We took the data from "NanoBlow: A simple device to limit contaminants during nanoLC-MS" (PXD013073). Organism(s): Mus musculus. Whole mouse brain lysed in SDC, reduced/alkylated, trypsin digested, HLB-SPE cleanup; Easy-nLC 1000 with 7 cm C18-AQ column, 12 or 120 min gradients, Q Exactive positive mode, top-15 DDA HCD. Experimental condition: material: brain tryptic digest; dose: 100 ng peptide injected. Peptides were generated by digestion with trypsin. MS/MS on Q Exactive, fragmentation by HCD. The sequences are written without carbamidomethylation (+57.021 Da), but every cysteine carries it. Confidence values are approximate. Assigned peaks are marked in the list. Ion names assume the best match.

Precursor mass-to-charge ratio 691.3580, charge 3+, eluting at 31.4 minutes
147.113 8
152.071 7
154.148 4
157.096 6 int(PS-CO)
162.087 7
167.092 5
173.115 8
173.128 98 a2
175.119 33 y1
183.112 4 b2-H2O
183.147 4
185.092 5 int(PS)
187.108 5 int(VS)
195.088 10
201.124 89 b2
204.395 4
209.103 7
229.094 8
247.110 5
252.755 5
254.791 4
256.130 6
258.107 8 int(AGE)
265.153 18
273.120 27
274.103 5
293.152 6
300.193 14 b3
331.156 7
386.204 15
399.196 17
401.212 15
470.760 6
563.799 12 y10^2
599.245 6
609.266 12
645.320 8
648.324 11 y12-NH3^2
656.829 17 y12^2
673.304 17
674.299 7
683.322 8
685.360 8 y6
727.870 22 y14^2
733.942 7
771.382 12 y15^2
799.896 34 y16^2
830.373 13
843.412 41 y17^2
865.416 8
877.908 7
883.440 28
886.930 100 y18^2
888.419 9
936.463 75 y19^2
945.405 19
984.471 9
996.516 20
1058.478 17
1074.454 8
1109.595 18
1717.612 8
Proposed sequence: TVVSSGSAAGEGEVRPSTPQR
Chance of being right: 99%
Theoretical neutral mass: 2071.0294 Da
Intensity explained: 58%
From protein: XK-related protein 4 (Xkr4, Q5GH67)
Residues: 191-211
Species: Mus musculus
Neutral mass: 2071.052 Da